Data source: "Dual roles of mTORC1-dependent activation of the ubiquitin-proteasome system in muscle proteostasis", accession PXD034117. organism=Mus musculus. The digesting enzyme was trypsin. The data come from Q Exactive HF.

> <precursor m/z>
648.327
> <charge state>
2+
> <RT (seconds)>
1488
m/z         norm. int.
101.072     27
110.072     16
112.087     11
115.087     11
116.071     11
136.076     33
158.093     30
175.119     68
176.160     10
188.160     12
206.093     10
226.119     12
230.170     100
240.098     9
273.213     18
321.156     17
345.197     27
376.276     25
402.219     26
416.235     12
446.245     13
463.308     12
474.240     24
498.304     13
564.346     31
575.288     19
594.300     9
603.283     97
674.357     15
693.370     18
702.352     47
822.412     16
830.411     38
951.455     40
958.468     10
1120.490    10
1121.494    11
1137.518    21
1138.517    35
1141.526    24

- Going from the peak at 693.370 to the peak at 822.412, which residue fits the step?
  Gap of 129.042 observed, consistent with residue mass 129.043 for glutamate (E).

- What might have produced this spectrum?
  1. (+229.16)-DEEVQQYR (prob. 99%)

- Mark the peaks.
  230.170 [whole tag] | 603.283 [b3] | 175.119 [y1] | 702.352 [b4] | 951.455 [y7] | 830.411 [b5] | 136.076 [Imm-Y] | 158.093 [y1-NH3] | 101.072 [Imm-Q] | 345.197 [b1] | 474.240 [b2] | 575.288 [a3] | 693.370 [y5] | 321.156 [y2-NH3] | 822.412 [y6] | 674.357 [a4] | 446.245 [a2] | 112.087 [Imm-R-NH3] | 958.468 [b6] | 594.300 [y4]